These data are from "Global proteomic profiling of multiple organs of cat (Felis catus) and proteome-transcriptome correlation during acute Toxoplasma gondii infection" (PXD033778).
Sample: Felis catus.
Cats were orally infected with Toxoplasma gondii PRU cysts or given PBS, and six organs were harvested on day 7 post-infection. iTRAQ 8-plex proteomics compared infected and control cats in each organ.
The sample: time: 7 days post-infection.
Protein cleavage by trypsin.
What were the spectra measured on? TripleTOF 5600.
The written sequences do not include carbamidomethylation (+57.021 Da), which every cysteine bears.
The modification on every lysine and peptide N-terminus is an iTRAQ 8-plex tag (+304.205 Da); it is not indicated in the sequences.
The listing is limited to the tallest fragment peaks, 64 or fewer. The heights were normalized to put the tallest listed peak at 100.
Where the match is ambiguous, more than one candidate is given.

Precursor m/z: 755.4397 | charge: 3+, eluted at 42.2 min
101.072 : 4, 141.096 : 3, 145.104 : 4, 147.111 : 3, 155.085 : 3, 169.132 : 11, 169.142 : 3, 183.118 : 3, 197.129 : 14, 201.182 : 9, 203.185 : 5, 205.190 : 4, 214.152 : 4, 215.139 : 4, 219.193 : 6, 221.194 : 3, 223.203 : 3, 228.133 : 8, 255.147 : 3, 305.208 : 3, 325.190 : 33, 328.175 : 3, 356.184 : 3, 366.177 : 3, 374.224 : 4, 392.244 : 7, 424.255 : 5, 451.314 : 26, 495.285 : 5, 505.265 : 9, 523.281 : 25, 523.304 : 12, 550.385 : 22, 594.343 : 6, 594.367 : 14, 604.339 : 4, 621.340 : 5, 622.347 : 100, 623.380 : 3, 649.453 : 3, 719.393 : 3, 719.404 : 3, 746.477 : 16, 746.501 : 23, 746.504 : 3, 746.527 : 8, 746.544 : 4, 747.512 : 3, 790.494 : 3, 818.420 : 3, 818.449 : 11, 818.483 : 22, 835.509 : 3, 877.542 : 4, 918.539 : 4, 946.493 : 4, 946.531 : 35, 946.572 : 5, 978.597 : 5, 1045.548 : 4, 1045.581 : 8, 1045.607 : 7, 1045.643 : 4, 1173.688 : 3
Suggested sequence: SMVPVQVQLTMPVVK
Reliability: firm, 99%
Alternatives: nothing close
Molecular formula: C88[13C]14H178N24[15N]2O26S2 | Intensity explained: 59% | Bond coverage: 13 of 14 | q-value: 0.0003 | Protein match: RCC1-like domain-containing protein (RCC1, A0ABI7ZWZ1) | Organism: Felis catus | Order taken from the database: Q8-L9
Ion assignments:
| m/z | ion |
|---|---|
| 101.072 | immonium Q |
| 169.132 | internal VP-CO |
| 197.129 | internal VP |
| 215.139 | internal LT |
| 228.133 | internal VQ |
| 392.244 | b1 |
| 424.255 | internal VPVQ |
| 451.314 | y1 |
| 495.285 | a2 |
| 505.265 | b2-H2O |
| 523.281 | b2 |
| 550.385 | y2 |
| 594.367 | a3 |
| 604.339 | b3-H2O |
| 622.347 | b3 |
| 649.453 | y3 |
| 719.404 | b4 |
| 746.504 | y4 |
| 818.483 | b5 |
| 877.542 | y5 |
| 918.539 | a6 |
| 946.531 | b6 |
| 978.597 | y6 |
| 1045.607 | b7 |